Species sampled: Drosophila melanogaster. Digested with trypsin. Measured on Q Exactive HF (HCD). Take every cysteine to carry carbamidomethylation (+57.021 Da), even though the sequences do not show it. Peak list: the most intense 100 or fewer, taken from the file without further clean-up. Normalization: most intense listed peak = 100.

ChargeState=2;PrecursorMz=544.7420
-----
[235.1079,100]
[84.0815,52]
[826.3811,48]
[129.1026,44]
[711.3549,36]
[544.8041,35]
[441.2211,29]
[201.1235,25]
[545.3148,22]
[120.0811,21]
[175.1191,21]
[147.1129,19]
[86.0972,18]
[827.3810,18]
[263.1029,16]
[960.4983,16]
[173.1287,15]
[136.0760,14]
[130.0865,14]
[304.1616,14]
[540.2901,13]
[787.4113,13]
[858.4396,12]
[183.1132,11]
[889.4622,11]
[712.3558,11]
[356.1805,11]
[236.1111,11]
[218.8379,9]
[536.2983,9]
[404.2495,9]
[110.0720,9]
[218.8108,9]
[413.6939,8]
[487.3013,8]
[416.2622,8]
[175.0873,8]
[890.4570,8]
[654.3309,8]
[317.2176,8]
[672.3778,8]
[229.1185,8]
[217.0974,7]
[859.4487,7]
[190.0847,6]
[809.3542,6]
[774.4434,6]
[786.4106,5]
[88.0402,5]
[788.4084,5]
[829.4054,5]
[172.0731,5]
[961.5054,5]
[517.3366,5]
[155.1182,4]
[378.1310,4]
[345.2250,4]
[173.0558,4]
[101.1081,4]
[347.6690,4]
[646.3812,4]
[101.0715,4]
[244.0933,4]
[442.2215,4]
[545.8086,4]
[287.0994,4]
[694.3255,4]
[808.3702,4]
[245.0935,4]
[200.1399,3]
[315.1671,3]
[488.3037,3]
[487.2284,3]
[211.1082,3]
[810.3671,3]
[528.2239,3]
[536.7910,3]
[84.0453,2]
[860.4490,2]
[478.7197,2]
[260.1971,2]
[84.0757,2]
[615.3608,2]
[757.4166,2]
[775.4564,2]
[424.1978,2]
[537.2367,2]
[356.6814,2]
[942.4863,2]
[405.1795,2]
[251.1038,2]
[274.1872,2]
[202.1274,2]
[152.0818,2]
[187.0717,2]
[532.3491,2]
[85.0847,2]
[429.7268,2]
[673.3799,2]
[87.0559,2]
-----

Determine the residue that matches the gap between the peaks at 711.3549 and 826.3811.
Delta = 115.0262; match: aspartate (D) (residue mass 115.0269).

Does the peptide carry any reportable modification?
No, there is none to report.

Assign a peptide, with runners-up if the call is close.
DFDGNVHER
Assignment confidence: 0.99
Alternative assignments: none

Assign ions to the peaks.
84.05: Imm-E-H2O
87.06: Imm-N
88.04: a1
110.07: Imm-H
120.08: Imm-F
172.07: int(GN)
173.06: int(DG)
175.12: y1
235.11: a2
236.11: a2 M+1
245.09: b2-H2O
263.10: b2
287.10: int(DGN)
304.16: y2
347.67: y6-NH3++
356.18: y6++
356.68: y6++ M+1
378.13: b3
405.18: y7-NH3++
413.69: y7++
424.20: y3-NH3
441.22: y3
442.22: y3 M+1
478.72: y8-NH3++
487.23: y8++
540.29: y4
654.33: y5
694.33: y6-NH3
711.35: y6
712.36: y6 M+1
808.37: y7-H2O
809.35: y7-NH3
826.38: y7
827.38: y7 M+1
Likely co-fragmented peptide: KADQEISGLK (2+), giving y1 147.11, b2 200.14, y2 260.20, b3 315.17, y3 317.22, y4 404.25, y5 517.34, y6 646.38, b8 829.41, y8 889.46, b9 942.49, y9 960.50